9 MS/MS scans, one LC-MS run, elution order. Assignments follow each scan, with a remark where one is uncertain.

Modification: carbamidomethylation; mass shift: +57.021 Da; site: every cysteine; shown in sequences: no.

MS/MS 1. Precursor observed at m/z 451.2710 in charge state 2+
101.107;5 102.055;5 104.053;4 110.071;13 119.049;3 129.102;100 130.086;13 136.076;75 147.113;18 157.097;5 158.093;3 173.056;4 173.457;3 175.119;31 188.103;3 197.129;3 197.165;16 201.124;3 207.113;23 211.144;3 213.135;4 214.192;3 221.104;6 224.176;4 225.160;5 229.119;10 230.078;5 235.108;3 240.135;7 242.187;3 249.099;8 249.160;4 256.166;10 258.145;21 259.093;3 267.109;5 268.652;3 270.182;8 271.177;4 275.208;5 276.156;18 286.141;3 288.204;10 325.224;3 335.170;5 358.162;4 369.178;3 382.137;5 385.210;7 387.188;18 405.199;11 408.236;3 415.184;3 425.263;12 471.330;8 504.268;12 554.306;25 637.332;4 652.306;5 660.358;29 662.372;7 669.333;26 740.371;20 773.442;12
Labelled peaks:
101.107  a1
102.055  imm. E
129.102  y1-H2O
130.086  y1-NH3
147.113  y1
214.192  a2
224.176  b2-H2O
225.160  b2-NH3
242.187  b2
256.166  internal GVV
258.145  y2-H2O
270.182  internal IGV
276.156  y2
358.162  internal VEE
385.210  internal GVVE
387.188  y3-H2O
405.199  y3
504.268  y4
660.358  y6
773.442  y7
Best hit: KIGVVEEK, secure, 99%
Molecular formula: C40H72N10O13; Share of listed intensity explained: 43%; Bond coverage: 6 of 7; Protein: ATP-dependent zinc metalloprotease FtsH (hflB, D5RDE4); Measured neutral mass: 900.527 Da; Order not shown by the fragments: G3-V4

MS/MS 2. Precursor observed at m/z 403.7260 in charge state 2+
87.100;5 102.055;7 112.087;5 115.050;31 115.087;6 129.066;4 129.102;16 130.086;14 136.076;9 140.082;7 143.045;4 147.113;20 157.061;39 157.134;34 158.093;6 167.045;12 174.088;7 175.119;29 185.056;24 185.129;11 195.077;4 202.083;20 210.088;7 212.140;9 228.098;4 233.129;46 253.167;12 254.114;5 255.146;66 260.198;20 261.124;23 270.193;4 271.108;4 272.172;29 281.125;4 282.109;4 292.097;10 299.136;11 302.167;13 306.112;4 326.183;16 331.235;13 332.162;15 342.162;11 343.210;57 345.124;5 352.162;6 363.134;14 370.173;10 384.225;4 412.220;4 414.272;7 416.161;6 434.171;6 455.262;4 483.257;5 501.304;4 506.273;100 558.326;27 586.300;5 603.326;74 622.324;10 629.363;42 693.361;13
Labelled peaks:
129.102  y1-H2O
130.086  y1-NH3
147.113  y1
157.134  a2
185.129  b2
260.198  y2
331.235  y3
412.220  b5-CH4SO
414.272  y4-CH4SO
483.257  b6-CH4SO
501.304  y5-CH4SO
558.326  y6-CH4SO
622.324  y6
629.363  y7-CH4SO
693.361  y7
Best hit: IAGSM[+15.9949]ALK, probable, 90%
Molecular formula: C34H63N9O11S; Share of listed intensity explained: 23%; Bond coverage: 5 of 7; Protein: Elongation factor G (fusA, Q8R602); Measured neutral mass: 805.437 Da; Order not shown by the fragments: G3-M5

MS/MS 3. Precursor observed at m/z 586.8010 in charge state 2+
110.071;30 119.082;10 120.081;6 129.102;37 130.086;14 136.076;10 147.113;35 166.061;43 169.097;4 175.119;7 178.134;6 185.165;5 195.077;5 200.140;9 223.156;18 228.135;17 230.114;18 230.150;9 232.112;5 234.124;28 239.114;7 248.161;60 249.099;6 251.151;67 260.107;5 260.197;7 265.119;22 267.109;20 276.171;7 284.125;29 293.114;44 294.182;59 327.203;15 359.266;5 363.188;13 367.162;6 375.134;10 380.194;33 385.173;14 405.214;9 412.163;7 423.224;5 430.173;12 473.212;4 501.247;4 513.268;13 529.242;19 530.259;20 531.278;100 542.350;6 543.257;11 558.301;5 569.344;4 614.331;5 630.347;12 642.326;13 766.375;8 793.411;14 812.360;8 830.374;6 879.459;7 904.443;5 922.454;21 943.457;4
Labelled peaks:
110.071  imm. H
129.102  y1-H2O
130.086  y1-NH3
136.076  imm. Y
147.113  y1
169.097  internal PA
223.156  a2
230.150  y2-H2O
239.114  internal HE-CO
248.161  y2
249.099  internal HE-H2O
251.151  b2
265.119  internal EY-CO
267.109  internal HE
284.125  internal PAD
293.114  internal EY
363.188  y3
380.194  b3
385.173  internal PADT
412.163  internal HEY-H2O
430.173  internal HEY
513.268  y5-H2O
529.242  internal HEYV
530.259  y9^2
531.278  y5
543.257  b4
614.331  a5
630.347  y6
642.326  b5
793.411  y7
904.443  y8-H2O
922.454  y8
Best hit: IHEYVPADTK, secure, 99%
Molecular formula: C53H81N13O17; Share of listed intensity explained: 68%; Bond coverage: 8 of 9; Protein: Adenylosuccinate synthetase (purA, P58793); Measured neutral mass: 1171.587 Da; Order not shown by the fragments: P6-A7

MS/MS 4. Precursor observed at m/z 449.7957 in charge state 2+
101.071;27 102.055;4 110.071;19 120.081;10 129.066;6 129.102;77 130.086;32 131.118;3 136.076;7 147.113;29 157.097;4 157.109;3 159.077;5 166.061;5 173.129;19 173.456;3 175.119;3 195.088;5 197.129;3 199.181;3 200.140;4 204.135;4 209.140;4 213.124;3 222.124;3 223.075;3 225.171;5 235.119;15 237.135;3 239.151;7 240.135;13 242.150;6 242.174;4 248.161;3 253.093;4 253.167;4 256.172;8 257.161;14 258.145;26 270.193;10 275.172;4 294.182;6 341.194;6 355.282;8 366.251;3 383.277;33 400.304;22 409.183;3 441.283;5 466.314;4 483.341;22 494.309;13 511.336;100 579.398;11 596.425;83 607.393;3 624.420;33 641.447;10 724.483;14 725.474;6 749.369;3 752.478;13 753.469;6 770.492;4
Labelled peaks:
101.071  imm. Q
129.102  y1-H2O
130.086  y1-NH3
147.113  y1
253.167  b2-NH3
256.172  b4^2
257.161  y2-H2O
258.145  y2-NH3
270.193  b2
275.172  y2
355.282  a3
366.251  b3-NH3
383.277  b3
441.283  parent-NH3^2
483.341  a4
494.309  b4-NH3
511.336  b4
596.425  a5
607.393  b5-NH3
624.420  b5
724.483  a6
752.478  b6
Best hit: RLLQIQK, secure, 99%
Molecular formula: C40H75N13O10; Share of listed intensity explained: 68%; Bond coverage: 5 of 6; Protein: RNA helicase (HMPREF0397_1226, D5RDE1); Measured neutral mass: 897.577 Da; Order not shown by the fragments: R1-L2

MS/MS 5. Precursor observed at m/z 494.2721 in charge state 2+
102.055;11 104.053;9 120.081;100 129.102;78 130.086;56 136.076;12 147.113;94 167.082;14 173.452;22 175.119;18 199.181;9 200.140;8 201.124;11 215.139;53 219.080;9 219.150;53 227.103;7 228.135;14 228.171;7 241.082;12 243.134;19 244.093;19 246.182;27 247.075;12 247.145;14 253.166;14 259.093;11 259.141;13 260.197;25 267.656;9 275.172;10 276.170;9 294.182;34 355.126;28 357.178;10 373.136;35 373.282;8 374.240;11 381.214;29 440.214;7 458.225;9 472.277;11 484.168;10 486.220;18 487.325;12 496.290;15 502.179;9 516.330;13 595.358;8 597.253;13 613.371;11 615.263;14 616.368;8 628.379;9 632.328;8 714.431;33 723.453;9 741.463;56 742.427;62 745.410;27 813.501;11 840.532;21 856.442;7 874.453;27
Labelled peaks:
102.055  imm. E
129.102  y1-H2O
130.086  y1-NH3
147.113  y1
215.139  a2
243.134  b2
260.197  y2
355.126  internal EEN-H2O
357.178  internal ENL
373.136  internal EEN
373.282  y3
486.220  internal EENL
487.325  y4
502.179  internal EEEN
597.253  b5-H2O
615.263  b5
616.368  y5
745.410  y6
856.442  y7-H2O
874.453  y7
Best hit: IEEENLIK, secure, 99%
Molecular formula: C43H74N10O16; Share of listed intensity explained: 41%; Bond coverage: 7 of 7; Protein: Anthranilate synthase component 1 (pabB, D5RFM2); Measured neutral mass: 986.530 Da; Order not shown by the fragments: none

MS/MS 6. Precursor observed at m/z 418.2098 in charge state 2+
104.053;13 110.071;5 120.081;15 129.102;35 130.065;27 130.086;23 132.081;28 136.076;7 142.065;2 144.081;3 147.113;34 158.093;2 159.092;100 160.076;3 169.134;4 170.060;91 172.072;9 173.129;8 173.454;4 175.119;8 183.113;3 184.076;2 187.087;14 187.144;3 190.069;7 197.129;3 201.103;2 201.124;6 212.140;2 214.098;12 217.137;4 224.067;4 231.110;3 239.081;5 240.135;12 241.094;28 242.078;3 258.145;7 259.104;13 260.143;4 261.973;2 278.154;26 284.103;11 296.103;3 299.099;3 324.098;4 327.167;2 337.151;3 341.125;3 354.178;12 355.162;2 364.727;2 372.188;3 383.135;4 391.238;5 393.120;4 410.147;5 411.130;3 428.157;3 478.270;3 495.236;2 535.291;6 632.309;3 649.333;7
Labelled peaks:
104.053  imm. M
129.102  y1-H2O
130.086  y1-NH3
147.113  y1
159.092  imm. W
240.135  internal GSL-H2O
241.094  internal NGS-H2O
258.145  internal GSL
259.104  internal NGS
260.143  y2-H2O
278.154  y2
284.103  b2-NH3
341.125  b3-NH3
372.188  internal NGSL
391.238  y3
428.157  b4-NH3
478.270  y4
535.291  y5
632.309  y6-NH3
649.333  y6
Best hit: WNGSLMK, favoured, 70% / WNGSIMK, outside chance, 25%
Measured neutral mass: 834.405 Da

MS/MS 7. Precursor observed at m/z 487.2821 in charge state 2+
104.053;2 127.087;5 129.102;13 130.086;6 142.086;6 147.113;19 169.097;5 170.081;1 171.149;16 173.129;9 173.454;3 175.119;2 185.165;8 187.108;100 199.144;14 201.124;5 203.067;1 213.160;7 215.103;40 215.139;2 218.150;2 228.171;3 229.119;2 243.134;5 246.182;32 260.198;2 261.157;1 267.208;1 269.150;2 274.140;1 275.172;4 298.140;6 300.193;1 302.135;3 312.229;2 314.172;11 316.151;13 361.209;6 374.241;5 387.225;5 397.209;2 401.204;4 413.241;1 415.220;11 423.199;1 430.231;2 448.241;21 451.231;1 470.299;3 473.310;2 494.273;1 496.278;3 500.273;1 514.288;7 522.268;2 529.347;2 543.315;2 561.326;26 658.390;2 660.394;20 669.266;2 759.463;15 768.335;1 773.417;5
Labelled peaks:
129.102  y1-H2O
130.086  y1-NH3
147.113  y1
171.149  internal VV-CO
173.129  internal IS-CO
185.165  internal VI-CO
187.108  a2
199.144  internal VV
201.124  internal IS
203.067  internal SD
213.160  internal VI
215.103  b2
228.171  y2-H2O
246.182  y2
298.140  internal ISD-H2O
300.193  internal VIS
302.135  internal SDV
312.229  internal VVI
314.172  b3
316.151  internal ISD
361.209  y3
413.241  b4
415.220  internal VISD
430.231  y4-H2O
448.241  y4
543.315  y5-H2O
561.326  y5
660.394  y6
759.463  y7
Best hit: DVVVISDVK, secure, 99%
Molecular formula: C43H76N10O15; Share of listed intensity explained: 81%; Bond coverage: 7 of 8; Protein: Bifunctional purine biosynthesis protein PurH (purH, D5RA24); Measured neutral mass: 972.550 Da; Order not shown by the fragments: D1-V2

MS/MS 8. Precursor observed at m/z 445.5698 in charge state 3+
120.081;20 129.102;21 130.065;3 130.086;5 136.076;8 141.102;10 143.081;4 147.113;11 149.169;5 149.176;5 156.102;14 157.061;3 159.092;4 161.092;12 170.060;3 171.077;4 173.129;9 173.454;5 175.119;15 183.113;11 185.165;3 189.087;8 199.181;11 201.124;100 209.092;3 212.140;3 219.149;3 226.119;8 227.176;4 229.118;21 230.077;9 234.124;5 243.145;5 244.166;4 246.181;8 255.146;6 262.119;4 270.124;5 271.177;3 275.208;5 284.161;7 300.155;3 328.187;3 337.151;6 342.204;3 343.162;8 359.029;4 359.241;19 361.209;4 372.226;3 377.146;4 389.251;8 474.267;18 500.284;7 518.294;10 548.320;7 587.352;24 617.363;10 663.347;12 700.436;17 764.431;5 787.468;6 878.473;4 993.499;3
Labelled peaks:
120.081  imm. F
129.102  y1-H2O
130.086  y1-NH3
147.113  y1
201.124  a2
229.118  b2
275.208  y2
342.204  b3
343.162  internal LDN
372.226  y3-NH3
377.146  internal DNF
389.251  y3
500.284  y4-H2O
518.294  y4
617.363  y5
764.431  y6
878.473  y7
993.499  y8
Best hit: DILDNFVENKK, secure, 99%
Molecular formula: C59H95N15O20; Share of listed intensity explained: 42%; Bond coverage: 9 of 10; Protein: Tetratricopeptide repeat protein (HMPREF0397_1322, D5RDN7); Measured neutral mass: 1333.688 Da; Order not shown by the fragments: D1-I2
Another precursor seems to contribute: TSLLDAIR/2 at m/z 444.76, with y1 175.119, b2 189.087, y3 359.241, y4 474.267, y5 587.352, y6 700.436, y7 787.468

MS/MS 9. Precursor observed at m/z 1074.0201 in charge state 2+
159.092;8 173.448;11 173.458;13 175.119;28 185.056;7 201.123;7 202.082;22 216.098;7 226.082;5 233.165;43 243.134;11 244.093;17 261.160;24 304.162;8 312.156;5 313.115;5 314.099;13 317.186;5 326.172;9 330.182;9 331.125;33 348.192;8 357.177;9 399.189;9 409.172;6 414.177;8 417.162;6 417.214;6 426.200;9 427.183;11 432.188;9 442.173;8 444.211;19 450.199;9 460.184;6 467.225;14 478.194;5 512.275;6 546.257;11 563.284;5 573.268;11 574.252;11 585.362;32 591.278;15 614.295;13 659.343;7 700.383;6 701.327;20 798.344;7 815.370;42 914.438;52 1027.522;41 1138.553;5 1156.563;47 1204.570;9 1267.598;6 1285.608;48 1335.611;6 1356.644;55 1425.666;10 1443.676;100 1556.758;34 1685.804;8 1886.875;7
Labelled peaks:
175.119  y1
201.123  internal LS
202.082  internal SN
216.098  internal NE-CO
226.082  internal NE-H2O
233.165  a2
243.134  internal EL
244.093  internal NE
261.160  b2
304.162  y2
313.115  internal SNE-H2O
330.182  b3-H2O
331.125  internal SNE
348.192  b3
357.177  internal NEL
417.162  internal SAEE
444.211  internal LSNE
450.199  y3-NH3
467.225  y3
563.284  a5
573.268  b5-H2O
574.252  b5-NH3
591.278  b5
614.295  y4
701.327  y5
798.344  y6-NH3
815.370  y6
914.438  y7
1027.522  y8
1138.553  y9-H2O
1156.563  y9
1267.598  y10-H2O
1285.608  y10
1356.644  y11
1425.666  y12-H2O
1443.676  y12
1556.758  y13
1685.804  y14
1886.875  y16
Best hit: FLSNELSAEEIVNSFYER, secure, 99%
Molecular formula: C96H143N23O33; Share of listed intensity explained: 78%; Bond coverage: 16 of 17; Protein: Glutamyl-tRNA(Gln) amidotransferase subunit A (gatA, Q8R679); Measured neutral mass: 2146.026 Da; Order not shown by the fragments: F1-L2

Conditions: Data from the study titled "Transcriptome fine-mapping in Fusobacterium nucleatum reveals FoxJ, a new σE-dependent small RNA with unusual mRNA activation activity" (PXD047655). organism=Fusobacterium nucleatum subsp. nucleatum ATCC 23726. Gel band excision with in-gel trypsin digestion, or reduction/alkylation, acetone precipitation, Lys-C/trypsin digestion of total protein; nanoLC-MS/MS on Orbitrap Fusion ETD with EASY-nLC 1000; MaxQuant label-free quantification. Recorded for this sample: strain: ATCC 23726; material: cells; genome: NZ_CP028109.1. The peptides result from digestion with trypsin. Peptides were fragmented with HCD and the spectra were recorded on Orbitrap Fusion.